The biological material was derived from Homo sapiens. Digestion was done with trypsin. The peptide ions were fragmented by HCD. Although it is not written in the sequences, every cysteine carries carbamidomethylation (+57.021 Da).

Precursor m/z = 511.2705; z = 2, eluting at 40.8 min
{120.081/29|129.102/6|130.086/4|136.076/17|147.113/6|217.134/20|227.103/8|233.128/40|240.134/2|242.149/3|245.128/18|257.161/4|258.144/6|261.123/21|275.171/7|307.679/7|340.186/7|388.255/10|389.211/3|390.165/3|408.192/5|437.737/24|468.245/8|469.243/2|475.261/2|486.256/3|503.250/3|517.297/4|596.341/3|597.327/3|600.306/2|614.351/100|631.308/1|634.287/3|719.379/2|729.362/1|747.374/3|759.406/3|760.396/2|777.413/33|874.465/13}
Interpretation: FPYPQ[Deamidated]IQK
Assignment confidence: 99%
Other possibilities: nothing close
PTMs: deamidation on Q5
Formula: C50H72N10O13
Calculated mass: 1020.5280 Da
Precursor error: -1.6 ppm
Matched intensity: 96%
Bonds covered: 7 of 7
Organism: Homo sapiens
Precursor neutral mass: 1020.526 Da
Interpreted peaks: y5 at 614.351 | internal PY-CO at 233.128 | y6 at 777.413 | imm. F at 120.081 | y7(2+) at 437.737 | internal PY at 261.123 | a2 at 217.134 | b2 at 245.128 | imm. Y at 136.076 | y7 at 874.465 | y3 at 388.255 | internal PQ[Deamidated]IQ at 468.245 | internal PQ[Deamidated] at 227.103 | y5(2+) at 307.679 | internal PQ[Deamidated]I at 340.186 | y2 at 275.171 | y2-NH3 at 258.144 | y1-H2O at 129.102 | y1 at 147.113 | b3 at 408.192 | y2-H2O at 257.161 | y4 at 517.297 | y1-NH3 at 130.086 | b6 at 747.374 | y6(2+) at 389.211 | internal YPQ[Deamidated] at 390.165 | b5 at 634.287 | y5-NH3 at 597.327 | internal YPQ[Deamidated]I at 503.250 | internal IQ at 242.149 | internal PYPQ[Deamidated]I at 600.306 | a6 at 719.379 | b6-H2O at 729.362